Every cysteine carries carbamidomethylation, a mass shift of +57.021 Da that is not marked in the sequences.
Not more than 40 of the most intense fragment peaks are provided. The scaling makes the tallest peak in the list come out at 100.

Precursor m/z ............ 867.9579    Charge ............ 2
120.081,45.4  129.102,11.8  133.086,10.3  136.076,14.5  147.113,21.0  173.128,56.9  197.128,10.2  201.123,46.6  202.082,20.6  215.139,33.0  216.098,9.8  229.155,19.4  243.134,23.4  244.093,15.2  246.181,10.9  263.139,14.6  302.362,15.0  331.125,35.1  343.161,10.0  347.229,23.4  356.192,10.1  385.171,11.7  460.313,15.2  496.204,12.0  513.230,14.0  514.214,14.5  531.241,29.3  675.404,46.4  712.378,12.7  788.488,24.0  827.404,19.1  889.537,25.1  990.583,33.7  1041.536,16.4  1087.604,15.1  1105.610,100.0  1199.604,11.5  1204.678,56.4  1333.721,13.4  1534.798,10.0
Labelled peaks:
m/z 147.113: y(1)+ +K
m/z 246.181: y(2)+ +V
m/z 347.229: y(3)+ +T
m/z 460.313: y(4)+ +L
m/z 675.404: y(6)+ +SQ
m/z 788.488: y(7)+ +I
m/z 889.537: y(8)+ +T
m/z 990.583: y(9)+ +T
m/z 1105.610: y(10)+ +D
m/z 1204.678: y(11)+ +V
m/z 1333.721: y(12)+ +E
m/z 1534.798: y(14)+ +SN
m/z 201.123: b(2)+ +SL
m/z 531.241: b(5)+ +SNE
m/z 129.102: y(1)-H2O+
m/z 229.155: y(2)-NH3+
m/z 1087.604: y(10)-H2O+
m/z 385.171: b(4)-NH3+
m/z 513.230: b(5)-H2O+
m/z 514.214: b(5)-NH3+
m/z 173.128: a(2)+
m/z 197.128: TI-H2O internal
m/z 202.082: SN internal
m/z 215.139: TI internal
m/z 216.098: SQ internal
m/z 244.093: NE internal
m/z 331.125: SNE internal
m/z 343.161: NEV internal
Likeliest peptide: SLSNEVDTTISQLTVK, 99%
Modifications: none
Molecular formula: C73H127N19O29
Monoisotopic mass: 1733.9047 Da
Precursor mass error: -2.0 ppm
Share of listed intensity explained: 78%
Bonds covered: 12 of 15
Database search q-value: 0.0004
Measured neutral mass: 1733.901 Da

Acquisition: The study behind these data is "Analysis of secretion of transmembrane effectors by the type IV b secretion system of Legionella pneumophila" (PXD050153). Species sampled: Legionella pneumophila. Digested with trypsin. Instrument: Q Exactive, HCD.